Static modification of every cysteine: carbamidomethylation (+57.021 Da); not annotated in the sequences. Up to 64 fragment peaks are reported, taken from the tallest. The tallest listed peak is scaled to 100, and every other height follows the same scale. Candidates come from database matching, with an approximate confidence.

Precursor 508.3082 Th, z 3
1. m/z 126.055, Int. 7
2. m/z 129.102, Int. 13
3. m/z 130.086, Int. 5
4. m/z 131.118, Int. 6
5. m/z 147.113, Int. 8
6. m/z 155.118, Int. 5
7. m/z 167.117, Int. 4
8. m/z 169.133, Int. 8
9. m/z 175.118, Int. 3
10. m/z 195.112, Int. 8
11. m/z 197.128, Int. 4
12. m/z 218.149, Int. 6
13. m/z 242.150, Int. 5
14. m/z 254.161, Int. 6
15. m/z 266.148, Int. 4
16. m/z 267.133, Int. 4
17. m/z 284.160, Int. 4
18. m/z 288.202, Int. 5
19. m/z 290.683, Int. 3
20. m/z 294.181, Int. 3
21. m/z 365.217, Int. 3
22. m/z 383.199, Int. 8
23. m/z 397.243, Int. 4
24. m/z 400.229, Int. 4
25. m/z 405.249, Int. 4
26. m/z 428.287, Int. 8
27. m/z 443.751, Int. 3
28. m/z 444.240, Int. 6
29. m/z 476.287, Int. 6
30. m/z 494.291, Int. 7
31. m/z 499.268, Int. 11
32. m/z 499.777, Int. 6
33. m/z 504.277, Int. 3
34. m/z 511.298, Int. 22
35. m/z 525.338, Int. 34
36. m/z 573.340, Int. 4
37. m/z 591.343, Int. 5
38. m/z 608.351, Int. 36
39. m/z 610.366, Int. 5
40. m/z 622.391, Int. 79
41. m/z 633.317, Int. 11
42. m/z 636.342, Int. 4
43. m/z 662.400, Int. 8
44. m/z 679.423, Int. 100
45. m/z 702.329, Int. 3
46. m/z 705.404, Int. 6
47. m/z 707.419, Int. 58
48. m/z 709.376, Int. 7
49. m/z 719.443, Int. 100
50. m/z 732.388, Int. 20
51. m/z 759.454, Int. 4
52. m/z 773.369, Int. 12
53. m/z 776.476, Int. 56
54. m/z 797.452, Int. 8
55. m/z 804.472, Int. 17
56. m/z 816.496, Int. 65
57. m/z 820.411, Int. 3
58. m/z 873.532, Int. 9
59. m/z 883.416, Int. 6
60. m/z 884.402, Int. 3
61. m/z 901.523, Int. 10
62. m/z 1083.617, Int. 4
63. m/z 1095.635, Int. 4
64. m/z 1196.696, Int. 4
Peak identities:
- 147.113: y1
- 218.149: y2
- 428.287: y4
- 525.338: y5
- 622.391: y6
- 719.443: y7
- 816.496: y8
- 254.161: b2
- 383.199: b3
- 511.298: b4
- 608.351: b5
- 707.419: b6
- 804.472: b7
- 901.523: b8
- 1095.635: b10
- 129.102: y1-H2O
- 130.086: y1-NH3
- 679.423: a6
- 776.476: a7
- 873.532: a8
- 167.117: int PP-CO
- 169.133: int PV-CO
- 195.112: int PP
- 197.128: int PV
- 294.181: int PVP
- 405.249: int PPPI
- 476.287: int PPPIA
- 573.340: int PPPPIA
Likeliest peptide: RPEKPVPPPPPIAK
Estimated confidence: 99%
Modifications: none
Molecular formula: C72H119N19O17
Theoretical neutral mass: 1521.9031 Da
Mass error: -0.2 ppm
Share of listed intensity explained: 77%
Bond coverage: 11 of 13
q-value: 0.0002

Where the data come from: Cell line proteomes, deep-scale with peptide fractionation; LC-MS/MS on an Orbitrap Fusion Lumos; reanalysed with MaxQuant. The proteins were cleaved with trypsin. Acquisition instrument: Orbitrap Fusion Lumos.